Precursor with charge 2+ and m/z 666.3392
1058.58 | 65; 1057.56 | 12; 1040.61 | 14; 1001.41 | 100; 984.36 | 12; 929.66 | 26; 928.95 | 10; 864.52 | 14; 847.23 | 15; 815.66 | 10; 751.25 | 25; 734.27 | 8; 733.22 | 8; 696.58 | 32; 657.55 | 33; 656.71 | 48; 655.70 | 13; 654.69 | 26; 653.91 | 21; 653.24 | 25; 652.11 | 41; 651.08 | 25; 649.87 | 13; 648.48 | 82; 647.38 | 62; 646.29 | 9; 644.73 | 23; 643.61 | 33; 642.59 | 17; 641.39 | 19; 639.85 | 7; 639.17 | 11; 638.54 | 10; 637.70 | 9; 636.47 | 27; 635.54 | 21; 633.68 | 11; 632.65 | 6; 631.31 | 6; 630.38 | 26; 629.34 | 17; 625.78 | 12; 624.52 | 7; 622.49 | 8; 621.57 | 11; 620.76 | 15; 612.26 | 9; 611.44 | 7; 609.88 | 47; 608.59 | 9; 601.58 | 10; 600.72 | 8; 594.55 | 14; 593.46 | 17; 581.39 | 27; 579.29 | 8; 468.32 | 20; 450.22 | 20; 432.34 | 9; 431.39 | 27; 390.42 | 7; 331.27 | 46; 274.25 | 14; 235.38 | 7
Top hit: IC(cam)ENLDIHPSK(+6) (high)
Precursor mass error: -0.6 ppm
Intensity explained: 16%
Measured neutral mass: 1330.664 Da
Order not fixed by the main ion series: D6-K11
Fragment annotation: y7 at 815.66 | y8 at 929.66 | y9 at 1058.58 | y10++ at 609.88 | b2 at 274.25 | b5 at 630.38 | y9-H2O at 1040.61 | b5-H2O at 612.26 | b5 13C at 631.31

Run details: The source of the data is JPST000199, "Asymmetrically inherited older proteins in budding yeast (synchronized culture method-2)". The sample comes from Saccharomyces cerevisiae. Recorded for this sample: run type: fraction series; material: daughter cells; time: one synchronized cell cycle from virgin G1 cells; fraction: 9. The peptides come from proteins digested with trypsin. Acquisition was done on LTQ Orbitrap. Fragment m/z values are accurate only to about 0.5.